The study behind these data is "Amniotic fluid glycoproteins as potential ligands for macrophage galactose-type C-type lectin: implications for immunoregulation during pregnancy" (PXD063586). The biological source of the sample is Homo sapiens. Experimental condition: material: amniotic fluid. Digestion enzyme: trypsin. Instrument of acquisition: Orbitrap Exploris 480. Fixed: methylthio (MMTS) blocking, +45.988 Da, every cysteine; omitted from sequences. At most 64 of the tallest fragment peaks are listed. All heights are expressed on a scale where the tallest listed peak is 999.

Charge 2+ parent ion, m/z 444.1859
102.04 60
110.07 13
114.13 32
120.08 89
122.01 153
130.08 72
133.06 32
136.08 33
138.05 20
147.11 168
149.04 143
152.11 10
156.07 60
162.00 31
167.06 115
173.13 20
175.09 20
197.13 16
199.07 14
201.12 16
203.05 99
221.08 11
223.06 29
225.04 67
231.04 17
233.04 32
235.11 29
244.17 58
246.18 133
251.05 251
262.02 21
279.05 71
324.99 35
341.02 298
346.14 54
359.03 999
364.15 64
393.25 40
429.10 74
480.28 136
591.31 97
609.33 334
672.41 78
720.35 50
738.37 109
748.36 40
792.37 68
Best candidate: CEESFVK (0.99)
Neutral mass: 886.357 Da
Peak labels: 147.11 y1 | 246.18 y2 | 393.25 y3 | 480.28 y4 | 609.33 y5 | 738.37 y6 | 279.05 b2 | 591.31 y5-H2O | 720.35 y6-H2O | 122.01 a1 | 251.05 a2 | 346.14 ESF-H2O internal | 364.15 ESF internal | 120.08 immonium F